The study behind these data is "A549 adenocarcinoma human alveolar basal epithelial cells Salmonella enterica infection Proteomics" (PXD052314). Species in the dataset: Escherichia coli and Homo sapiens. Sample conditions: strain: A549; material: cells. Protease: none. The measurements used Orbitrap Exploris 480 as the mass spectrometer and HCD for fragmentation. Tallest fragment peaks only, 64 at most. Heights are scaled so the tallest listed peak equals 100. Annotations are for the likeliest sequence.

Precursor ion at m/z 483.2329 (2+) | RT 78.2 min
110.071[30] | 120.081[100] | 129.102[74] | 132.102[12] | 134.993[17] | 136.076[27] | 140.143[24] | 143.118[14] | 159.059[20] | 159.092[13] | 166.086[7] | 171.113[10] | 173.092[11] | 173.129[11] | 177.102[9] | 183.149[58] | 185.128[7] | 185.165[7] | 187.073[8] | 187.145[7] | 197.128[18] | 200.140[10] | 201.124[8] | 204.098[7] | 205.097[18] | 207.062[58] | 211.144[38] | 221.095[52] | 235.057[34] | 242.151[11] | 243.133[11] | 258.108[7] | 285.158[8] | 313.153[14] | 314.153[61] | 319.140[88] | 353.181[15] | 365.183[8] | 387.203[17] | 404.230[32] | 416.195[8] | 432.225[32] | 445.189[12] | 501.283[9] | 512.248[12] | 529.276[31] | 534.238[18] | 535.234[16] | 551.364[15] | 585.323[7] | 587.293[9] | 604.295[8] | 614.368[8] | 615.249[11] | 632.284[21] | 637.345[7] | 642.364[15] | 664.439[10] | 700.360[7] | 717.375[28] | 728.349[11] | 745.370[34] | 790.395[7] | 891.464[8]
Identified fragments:
* 120.08 = immonium F
* 177.10 = a2
* 205.10 = b2
* 221.10 = y2
* 285.16 = int GNL
* 314.15 = int PIC
* 319.14 = b3
* 404.23 = a4
* 432.23 = b4
* 501.28 = a5
* 512.25 = b5-NH3
* 529.28 = b5
* 534.24 = y5
* 614.37 = a6
* 642.36 = b6
* 717.38 = a7
* 728.35 = b7-NH3
* 745.37 = b7
Possible sequences:
#1 FGNLPICMA (99%)
Modified residues: none
Molecular formula: C43H68N10O11S2
Monoisotopic mass: 964.4510 Da
Matched intensity: 43%
Precursor neutral mass: 964.451 Da